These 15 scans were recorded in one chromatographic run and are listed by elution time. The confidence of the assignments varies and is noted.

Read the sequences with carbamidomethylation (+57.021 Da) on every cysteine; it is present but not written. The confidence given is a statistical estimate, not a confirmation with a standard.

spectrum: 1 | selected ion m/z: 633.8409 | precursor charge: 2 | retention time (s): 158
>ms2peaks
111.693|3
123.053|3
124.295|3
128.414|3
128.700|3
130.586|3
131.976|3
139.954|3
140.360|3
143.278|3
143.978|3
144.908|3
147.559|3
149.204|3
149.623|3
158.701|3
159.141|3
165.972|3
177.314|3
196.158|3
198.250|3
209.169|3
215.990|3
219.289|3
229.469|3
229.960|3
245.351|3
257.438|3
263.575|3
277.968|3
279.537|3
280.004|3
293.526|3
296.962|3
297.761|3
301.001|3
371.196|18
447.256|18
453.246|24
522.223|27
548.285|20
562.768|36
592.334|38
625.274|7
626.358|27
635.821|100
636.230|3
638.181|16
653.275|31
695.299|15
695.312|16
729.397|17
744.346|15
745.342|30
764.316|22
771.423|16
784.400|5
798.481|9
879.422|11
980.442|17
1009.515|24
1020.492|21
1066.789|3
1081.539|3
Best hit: not identified

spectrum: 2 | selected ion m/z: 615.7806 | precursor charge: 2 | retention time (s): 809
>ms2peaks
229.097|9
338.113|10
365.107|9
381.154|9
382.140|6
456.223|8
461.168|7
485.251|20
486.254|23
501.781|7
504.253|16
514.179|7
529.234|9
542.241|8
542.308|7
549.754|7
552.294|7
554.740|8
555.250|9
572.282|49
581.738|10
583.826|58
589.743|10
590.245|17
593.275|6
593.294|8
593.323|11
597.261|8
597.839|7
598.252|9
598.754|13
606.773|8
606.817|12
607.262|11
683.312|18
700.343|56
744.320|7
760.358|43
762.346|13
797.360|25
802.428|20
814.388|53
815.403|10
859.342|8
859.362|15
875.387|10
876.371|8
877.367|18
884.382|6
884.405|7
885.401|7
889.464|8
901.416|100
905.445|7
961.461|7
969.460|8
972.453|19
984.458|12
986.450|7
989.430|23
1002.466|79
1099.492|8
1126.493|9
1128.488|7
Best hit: NNTSNQSYFR
Match confidence: almost certain, 99%
Calculated monoisotopic mass: 1229.5425 Da; Intensity explained: 45%; Residues whose order the peaks leave open: Y8-R10
Marked peaks: y3+ 485.251, y4+ 572.282, y5+ 700.343, y6+ 814.388, y7+ 901.416, y8+ 1002.466, b2+ 229.097, y4-NH3+ 555.250, y5-NH3+ 683.312, y6-NH3+ 797.360, y7-NH3+ 884.382, y8-H2O+ 984.458, y9-NH3+ 1099.492, y9-H2O++ 549.754, prec-H2O++ 606.773, prec-NH3++ 607.262

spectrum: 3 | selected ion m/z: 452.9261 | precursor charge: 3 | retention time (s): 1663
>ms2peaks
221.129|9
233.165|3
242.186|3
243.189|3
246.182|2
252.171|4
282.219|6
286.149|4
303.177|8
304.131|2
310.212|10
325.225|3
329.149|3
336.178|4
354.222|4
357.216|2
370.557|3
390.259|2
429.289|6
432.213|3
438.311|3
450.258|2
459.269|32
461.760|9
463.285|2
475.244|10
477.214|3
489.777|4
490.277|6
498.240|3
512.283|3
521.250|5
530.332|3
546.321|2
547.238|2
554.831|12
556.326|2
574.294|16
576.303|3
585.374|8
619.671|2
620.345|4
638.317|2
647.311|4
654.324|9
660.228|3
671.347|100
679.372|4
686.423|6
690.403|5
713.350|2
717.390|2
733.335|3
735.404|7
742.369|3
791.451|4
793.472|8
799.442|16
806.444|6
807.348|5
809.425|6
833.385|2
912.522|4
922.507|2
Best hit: not identified

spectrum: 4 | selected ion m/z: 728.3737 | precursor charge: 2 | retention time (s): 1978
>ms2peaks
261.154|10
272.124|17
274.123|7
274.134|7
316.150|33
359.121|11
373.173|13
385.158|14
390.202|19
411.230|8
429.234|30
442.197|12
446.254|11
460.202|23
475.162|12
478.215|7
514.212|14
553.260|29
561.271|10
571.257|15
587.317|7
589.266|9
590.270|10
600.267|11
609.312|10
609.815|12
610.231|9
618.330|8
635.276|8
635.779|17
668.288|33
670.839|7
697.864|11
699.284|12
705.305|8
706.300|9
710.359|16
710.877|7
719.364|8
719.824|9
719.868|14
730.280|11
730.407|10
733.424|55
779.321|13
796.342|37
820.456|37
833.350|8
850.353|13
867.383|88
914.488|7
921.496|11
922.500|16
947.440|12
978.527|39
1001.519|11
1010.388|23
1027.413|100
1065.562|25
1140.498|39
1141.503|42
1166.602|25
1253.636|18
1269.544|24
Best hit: STTTSQLLADQYK
Match confidence: highly likely, 85%
Calculated monoisotopic mass: 1454.7253 Da; Intensity explained: 17%; Residues whose order the peaks leave open: S1-T3, Q6-L7, L8-A9, D10-K13
Marked peaks: y4+ 553.260, y8+ 978.527, y9+ 1065.562, y10+ 1166.602, b5+ 478.215, b7+ 719.364, b3-H2O+ 272.124, b4-H2O+ 373.173, b5-H2O+ 460.202, prec-NH3++ 719.868

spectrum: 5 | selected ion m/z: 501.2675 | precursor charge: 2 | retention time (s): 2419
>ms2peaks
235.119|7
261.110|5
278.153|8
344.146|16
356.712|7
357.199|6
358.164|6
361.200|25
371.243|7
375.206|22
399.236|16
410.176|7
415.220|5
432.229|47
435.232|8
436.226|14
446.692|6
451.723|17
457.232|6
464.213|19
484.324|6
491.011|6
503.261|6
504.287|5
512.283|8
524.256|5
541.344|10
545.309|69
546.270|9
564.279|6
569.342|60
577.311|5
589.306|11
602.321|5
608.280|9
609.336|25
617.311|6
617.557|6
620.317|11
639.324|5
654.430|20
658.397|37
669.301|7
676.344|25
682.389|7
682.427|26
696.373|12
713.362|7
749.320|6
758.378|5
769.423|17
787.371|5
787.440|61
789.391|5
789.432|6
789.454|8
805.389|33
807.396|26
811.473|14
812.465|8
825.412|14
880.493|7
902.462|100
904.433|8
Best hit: VDEILGPMK
Match confidence: highly likely, 90%
Calculated monoisotopic mass: 1000.5263 Da; Intensity explained: 40%; Residues whose order the peaks leave open: M8-K9
Marked peaks: y2+ 278.153, y3+ 375.206, y4+ 432.229, y5+ 545.309, y6+ 658.397, y7+ 787.440, y8+ 902.462, b3+ 344.146, b4+ 457.232, y3-H2O+ 357.199, y7-H2O+ 769.423, internal DEI 358.164

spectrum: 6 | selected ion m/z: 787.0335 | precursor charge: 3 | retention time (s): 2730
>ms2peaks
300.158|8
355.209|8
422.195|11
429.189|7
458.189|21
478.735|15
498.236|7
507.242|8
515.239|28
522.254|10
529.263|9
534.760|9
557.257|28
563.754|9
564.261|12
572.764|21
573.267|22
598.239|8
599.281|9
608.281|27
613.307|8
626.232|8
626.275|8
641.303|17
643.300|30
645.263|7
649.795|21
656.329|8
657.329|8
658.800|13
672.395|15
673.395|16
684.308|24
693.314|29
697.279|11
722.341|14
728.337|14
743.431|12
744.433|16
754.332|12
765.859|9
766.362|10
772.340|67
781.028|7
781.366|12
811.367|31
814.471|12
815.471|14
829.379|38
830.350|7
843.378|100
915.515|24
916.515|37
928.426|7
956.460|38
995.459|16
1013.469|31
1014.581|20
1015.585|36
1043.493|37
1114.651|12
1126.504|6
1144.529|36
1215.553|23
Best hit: no peptide assigned

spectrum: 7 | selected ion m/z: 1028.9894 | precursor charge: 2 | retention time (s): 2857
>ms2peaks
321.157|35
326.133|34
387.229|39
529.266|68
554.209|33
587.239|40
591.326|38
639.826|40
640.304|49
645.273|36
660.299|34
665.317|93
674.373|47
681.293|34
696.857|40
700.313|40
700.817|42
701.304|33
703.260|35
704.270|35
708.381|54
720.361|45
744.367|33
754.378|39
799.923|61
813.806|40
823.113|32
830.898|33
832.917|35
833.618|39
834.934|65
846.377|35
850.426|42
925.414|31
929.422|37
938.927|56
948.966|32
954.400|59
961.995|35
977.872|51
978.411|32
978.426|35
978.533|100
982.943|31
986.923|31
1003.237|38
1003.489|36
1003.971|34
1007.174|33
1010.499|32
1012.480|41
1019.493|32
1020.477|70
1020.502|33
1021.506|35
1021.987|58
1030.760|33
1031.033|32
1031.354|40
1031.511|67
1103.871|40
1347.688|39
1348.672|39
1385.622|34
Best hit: ISDVNKDFAICETYPER
Match confidence: about even, 40%
Marked peaks: y5+ 665.317, y7+ 954.400, y11++ 700.817, b5+ 529.266, b7-H2O+ 754.378, prec-NH3++ 1020.477

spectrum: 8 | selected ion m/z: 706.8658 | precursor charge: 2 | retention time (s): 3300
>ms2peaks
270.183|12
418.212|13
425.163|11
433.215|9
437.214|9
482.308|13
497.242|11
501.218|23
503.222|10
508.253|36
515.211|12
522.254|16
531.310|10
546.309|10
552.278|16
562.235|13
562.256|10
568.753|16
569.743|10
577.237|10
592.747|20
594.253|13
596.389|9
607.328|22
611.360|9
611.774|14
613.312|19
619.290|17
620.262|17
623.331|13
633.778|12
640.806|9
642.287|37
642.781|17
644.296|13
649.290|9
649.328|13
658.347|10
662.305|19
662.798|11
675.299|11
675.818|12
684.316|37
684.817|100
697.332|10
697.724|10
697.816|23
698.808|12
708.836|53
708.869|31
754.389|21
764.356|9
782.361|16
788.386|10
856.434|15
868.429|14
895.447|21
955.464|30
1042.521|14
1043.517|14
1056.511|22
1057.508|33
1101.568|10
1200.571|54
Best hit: none found

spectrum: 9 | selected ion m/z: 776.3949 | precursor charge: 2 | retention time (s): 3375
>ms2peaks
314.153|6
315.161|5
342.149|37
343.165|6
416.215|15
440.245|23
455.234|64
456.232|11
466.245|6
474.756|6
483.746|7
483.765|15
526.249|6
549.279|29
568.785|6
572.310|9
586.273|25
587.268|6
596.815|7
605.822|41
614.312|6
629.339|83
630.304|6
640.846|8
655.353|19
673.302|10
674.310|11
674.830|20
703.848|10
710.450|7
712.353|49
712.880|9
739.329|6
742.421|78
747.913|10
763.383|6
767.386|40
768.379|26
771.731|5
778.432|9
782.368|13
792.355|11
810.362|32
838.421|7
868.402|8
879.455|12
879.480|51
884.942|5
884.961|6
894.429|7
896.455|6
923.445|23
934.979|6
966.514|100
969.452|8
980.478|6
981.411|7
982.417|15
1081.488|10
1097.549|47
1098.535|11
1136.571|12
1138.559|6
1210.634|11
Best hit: no peptide assigned

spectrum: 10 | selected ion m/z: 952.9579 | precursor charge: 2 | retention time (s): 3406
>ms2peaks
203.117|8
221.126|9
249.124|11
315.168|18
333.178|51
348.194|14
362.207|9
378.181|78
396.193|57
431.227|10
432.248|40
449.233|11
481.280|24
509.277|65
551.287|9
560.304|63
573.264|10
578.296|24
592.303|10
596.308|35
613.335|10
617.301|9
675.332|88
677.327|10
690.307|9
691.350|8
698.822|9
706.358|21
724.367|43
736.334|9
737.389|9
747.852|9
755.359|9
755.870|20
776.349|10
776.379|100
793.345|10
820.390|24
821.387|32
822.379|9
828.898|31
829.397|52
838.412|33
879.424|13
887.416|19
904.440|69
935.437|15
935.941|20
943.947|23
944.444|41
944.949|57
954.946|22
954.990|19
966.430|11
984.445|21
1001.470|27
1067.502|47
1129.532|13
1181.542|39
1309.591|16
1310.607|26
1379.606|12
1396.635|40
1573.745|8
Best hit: FTFLSNNYQTDQIEGK
Match confidence: highly likely, 90%
Calculated monoisotopic mass: 1903.8952 Da; Intensity explained: 43%; Residues whose order the peaks leave open: N6-I13, E14-K16
Marked peaks: y3+ 333.178, y12+ 1396.635, y12++ 698.822, y13++ 755.359, y14++ 828.898, y15++ 879.424, b2+ 249.124, b3+ 396.193, b4+ 509.277, b5+ 596.308, y3-H2O+ 315.168, y12-NH3+ 1379.606, y12-NH3++ 690.307, y14-NH3++ 820.390, b3-H2O+ 378.181, b5-H2O+ 578.296, a2+ 221.126, a4+ 481.280, prec-H2O++ 943.947, prec-NH3++ 944.444, internal FLS 348.194, internal TFL 362.207, y14++ iso1 829.397, prec-NH3++ iso1 944.949

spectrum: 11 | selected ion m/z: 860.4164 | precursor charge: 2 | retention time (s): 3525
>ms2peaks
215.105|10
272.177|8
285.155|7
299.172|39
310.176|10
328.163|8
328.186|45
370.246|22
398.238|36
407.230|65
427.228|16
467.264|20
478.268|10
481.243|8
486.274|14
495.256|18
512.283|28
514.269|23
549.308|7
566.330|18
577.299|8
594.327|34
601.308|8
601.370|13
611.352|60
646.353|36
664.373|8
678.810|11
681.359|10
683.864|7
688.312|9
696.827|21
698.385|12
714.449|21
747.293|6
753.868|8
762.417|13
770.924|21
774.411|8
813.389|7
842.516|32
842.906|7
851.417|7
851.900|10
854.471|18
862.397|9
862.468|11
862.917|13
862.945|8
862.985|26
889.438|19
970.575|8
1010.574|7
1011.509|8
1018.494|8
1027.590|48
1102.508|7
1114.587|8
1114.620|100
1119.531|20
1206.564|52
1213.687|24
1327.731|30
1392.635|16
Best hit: IKQCPEDSNGIAPYK
Match confidence: less likely, 30%
Marked peaks: y2+ 310.176, y3+ 407.230, y4+ 478.268, y7+ 762.417, b3+ 370.246, prec-H2O++ 851.417

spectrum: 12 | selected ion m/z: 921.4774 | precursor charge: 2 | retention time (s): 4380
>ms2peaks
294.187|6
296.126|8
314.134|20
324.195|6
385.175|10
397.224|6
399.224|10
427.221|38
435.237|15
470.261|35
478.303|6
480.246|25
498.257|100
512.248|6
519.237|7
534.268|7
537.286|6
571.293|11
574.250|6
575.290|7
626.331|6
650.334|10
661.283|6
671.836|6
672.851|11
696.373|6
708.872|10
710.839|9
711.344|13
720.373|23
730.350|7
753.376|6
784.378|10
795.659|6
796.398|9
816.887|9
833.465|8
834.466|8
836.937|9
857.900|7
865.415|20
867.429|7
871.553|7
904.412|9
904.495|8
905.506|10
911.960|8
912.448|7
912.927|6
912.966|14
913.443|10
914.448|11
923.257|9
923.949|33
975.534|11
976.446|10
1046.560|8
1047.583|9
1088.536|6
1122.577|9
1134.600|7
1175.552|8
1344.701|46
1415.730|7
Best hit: not identified

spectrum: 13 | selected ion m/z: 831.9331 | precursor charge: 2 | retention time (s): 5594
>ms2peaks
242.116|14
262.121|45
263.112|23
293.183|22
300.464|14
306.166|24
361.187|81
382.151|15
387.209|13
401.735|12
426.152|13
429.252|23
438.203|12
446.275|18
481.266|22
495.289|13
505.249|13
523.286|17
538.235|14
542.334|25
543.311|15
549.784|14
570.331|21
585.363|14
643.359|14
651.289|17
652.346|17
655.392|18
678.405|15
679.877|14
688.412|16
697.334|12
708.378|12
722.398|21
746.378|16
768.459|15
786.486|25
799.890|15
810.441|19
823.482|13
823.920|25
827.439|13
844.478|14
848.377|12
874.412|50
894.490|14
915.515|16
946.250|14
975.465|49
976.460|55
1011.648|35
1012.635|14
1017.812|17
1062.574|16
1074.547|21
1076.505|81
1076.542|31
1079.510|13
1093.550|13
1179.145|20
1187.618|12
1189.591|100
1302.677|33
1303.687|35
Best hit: FNVLLTTYEYIMR
Match confidence: highly likely, 95%
Calculated monoisotopic mass: 1661.8487 Da; Intensity explained: 39%; Residues whose order the peaks leave open: F1-N2, Y8-R13
Marked peaks: y6+ 874.412, y7+ 975.465, y8+ 1076.505, y9+ 1189.591, y10+ 1302.677, b2+ 262.121, b3+ 361.187, b6+ 688.412, b5-NH3+ 570.331, y7+ iso1 976.460, y10+ iso1 1303.687

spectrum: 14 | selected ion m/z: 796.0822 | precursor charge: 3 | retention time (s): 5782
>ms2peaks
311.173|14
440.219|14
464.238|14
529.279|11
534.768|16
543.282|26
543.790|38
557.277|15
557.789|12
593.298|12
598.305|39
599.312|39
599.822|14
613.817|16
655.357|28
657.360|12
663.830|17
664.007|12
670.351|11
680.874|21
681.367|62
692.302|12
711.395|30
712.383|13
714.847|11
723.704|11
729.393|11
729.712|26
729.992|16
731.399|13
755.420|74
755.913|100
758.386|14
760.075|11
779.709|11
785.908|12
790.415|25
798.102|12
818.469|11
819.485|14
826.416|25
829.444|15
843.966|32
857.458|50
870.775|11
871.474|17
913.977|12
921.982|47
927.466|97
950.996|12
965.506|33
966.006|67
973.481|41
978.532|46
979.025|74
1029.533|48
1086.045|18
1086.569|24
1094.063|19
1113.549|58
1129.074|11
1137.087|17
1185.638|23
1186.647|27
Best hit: LSQQNENLVHYIESWLTLAK
Match confidence: highly likely, 90%
Calculated monoisotopic mass: 2385.2329 Da; Intensity explained: 23%; Residues whose order the peaks leave open: S2-Q3, N5-E6, N7-L8, H10-Y11, I12-E13, S14-K20
Marked peaks: y7+ 818.469, y11++ 680.874, y14++ 843.966, y16++ 965.506, y17++ 1029.533, y19++ 1137.087, b8+ 927.466, b11++ 663.830, b3-H2O+ 311.173, b4-NH3+ 440.219, prec-NH3+++ 790.415, y16++ iso1 966.006

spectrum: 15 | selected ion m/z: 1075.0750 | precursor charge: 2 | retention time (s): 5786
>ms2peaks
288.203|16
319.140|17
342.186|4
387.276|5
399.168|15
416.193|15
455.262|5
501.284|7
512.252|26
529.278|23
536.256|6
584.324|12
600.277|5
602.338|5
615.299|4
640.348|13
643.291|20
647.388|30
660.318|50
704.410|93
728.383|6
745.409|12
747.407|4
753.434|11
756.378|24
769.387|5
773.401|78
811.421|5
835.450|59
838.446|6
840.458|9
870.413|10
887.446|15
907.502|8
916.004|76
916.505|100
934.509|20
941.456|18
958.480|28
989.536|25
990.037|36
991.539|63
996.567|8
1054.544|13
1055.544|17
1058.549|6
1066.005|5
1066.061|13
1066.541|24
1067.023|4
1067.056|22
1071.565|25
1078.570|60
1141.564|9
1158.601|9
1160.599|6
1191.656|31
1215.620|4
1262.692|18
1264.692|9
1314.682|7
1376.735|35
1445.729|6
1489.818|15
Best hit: unidentified

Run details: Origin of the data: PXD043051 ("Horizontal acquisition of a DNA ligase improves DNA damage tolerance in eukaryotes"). Material from Adineta vaga was analysed. Sample details: material: whole animal soluble protein extract. Digestion protease: trypsin. The mass spectrometer was timsTOF Pro.